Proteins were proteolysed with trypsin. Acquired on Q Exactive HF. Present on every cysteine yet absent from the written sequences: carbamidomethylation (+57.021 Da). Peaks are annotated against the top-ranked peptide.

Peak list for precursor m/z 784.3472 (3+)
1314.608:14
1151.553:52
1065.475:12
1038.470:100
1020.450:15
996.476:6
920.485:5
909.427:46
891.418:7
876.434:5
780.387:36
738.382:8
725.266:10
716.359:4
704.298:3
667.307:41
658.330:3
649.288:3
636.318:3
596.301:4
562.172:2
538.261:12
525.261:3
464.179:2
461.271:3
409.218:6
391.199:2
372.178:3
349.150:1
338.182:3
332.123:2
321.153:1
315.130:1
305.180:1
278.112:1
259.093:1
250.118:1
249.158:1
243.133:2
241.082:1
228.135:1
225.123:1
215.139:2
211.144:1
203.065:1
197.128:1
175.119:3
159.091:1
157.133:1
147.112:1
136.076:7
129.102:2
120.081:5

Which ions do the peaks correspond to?
mz,ion
175.119,y(1) +R
338.182,y(2) +Y
409.218,y(3) +A
538.261,y(4) +E
667.307,y(5) +E
780.387,y(6) +L
909.427,y(7) +E
1038.470,y(8) +E
1151.553,y(9) +L
1314.608,y(10) +Y
203.065,b(2) +DS
464.179,b(4) +FN
321.153,y(2)-NH3
649.288,y(5)-H2O
891.418,y(7)-H2O
1020.450,y(8)-H2O
332.123,b(3)-H2O
562.172,b(5)-NH3
215.139,internal LE-CO
225.123,internal LE-H2O
241.082,internal EE-H2O
243.133,internal LE
250.118,internal NY-CO
259.093,internal EE
278.112,internal NY
349.150,internal SFN
372.178,internal LEE
391.199,internal NYL
120.081,immonium F
136.076,immonium Y

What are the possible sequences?
DSFNDGTSVNYLEELEEAYR (prob. 0.99)

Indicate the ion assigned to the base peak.
m/z 1038.470: y(8), the last 8 residues (EELEEAYR), charge 1+.

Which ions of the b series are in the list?
b2 and b4.